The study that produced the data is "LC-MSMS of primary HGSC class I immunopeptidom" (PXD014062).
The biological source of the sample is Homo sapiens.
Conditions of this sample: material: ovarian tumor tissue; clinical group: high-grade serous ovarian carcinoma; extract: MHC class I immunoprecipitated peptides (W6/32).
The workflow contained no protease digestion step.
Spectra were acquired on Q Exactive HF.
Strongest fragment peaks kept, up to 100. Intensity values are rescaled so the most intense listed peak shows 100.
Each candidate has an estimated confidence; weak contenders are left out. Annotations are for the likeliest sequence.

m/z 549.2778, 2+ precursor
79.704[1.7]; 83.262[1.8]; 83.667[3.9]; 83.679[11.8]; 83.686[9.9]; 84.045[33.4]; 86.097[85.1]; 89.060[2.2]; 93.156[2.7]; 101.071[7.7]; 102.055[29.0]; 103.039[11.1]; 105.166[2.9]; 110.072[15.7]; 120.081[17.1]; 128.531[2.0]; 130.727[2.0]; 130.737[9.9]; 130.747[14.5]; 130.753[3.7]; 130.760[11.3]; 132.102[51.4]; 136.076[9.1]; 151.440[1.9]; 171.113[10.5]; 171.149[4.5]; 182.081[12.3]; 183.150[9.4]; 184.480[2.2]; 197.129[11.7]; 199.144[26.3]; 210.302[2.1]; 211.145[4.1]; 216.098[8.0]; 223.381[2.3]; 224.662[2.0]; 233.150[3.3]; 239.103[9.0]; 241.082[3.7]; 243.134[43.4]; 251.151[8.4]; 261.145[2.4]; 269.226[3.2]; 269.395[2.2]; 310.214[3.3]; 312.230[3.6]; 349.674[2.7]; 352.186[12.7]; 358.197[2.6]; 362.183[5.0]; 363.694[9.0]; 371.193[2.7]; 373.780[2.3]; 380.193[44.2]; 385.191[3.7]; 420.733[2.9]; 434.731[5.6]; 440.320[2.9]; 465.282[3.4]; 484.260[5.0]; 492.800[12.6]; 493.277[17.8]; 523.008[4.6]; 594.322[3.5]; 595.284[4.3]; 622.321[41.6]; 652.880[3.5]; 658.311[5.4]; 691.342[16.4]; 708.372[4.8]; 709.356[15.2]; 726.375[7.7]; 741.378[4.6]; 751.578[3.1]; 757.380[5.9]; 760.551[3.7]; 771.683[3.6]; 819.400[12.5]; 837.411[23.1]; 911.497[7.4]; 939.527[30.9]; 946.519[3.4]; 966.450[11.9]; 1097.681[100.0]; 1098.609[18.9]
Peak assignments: 84.045 is Imm-E-H2O; 86.097 is Imm-L/I; 101.071 is Imm-Q; 102.055 is Imm-E; 110.072 is Imm-H; 132.102 is y1; 243.134 is b2; 261.145 is y2; 362.183 is b3-H2O; 371.193 is y3-H2O; 380.193 is b3; 465.282 is a4; 493.277 is b4; 594.322 is a5; 622.321 is b5; 691.342 is b6-H2O; 709.356 is b6; 819.400 is b7-H2O; 837.411 is b7; 966.450 is b8
Peptide call: LEHLESQEL (confidence 99%)
Modifications: none | Molecular formula: C47H76N12O18 | Monoisotopic mass: 1096.5401 Da | Mass error: +0.9 ppm | Intensity explained: 47% | Bond coverage: 7 of 8 | Source protein: Transcription factor ETV6 (ETV6, P41212) | Residues: 434-442 | Protein's organism: Homo sapiens | Neutral mass: 1096.541 Da